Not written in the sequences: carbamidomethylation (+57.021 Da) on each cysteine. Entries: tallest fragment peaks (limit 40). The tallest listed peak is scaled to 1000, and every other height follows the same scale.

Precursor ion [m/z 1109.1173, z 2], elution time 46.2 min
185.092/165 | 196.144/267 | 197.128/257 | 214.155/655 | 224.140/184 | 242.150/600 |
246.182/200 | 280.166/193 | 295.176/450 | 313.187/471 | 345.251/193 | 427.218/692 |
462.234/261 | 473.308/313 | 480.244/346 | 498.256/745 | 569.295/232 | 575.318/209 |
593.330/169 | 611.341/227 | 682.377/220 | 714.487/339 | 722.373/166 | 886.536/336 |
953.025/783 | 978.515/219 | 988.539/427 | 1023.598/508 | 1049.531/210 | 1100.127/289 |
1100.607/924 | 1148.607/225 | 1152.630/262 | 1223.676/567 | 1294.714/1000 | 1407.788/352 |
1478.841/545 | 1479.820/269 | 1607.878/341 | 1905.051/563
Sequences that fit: {"QIAPSLEAIAAEHGDKIQVVK": "99%"}
Calculated monoisotopic mass: 2216.2165 Da; Precursor error: +1.6 ppm; Matched intensity: 81%; Bond coverage: 14 of 20; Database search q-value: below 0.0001; Species: Streptomyces peucetius; Neutral mass: 2216.220 Da; Order not shown by the fragments: Q1-I2, P4-L6, G14-D15, K16-I17, V20-K21
Annotated peaks: 246.18 (y2), 345.25 (y3), 473.31 (y4), 714.49 (y6), 886.54 (y8), 1023.60 (y9), 1152.63 (y10), 1223.68 (y11), 1294.71 (y12), 1407.79 (y13), 1478.84 (y14), 1607.88 (y15), 1905.05 (y18), 953.03 (y18^2), 988.54 (y19^2), 242.15 (b2), 313.19 (b3), 224.14 (b2-18), 295.18 (b3-18), 480.24 (b5-17), 593.33 (b6-17), 722.37 (b7-17), 214.16 (a2), 1100.61 (precursor-17^2), 185.09 (internal-PS), 427.22 (internal-PSLE), 498.26 (internal-PSLEA), 611.34 (internal-PSLEAI)

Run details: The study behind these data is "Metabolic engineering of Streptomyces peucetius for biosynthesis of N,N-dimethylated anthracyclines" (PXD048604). The origin of the sample is Streptomyces peucetius subsp. caesius. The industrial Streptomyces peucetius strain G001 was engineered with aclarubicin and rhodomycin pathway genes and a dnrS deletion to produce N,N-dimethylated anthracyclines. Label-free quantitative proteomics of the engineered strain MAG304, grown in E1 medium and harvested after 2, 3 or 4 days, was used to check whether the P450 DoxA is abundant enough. Cleaved with trypsin. The spectra come from Q Exactive HF, and fragmentation was by HCD.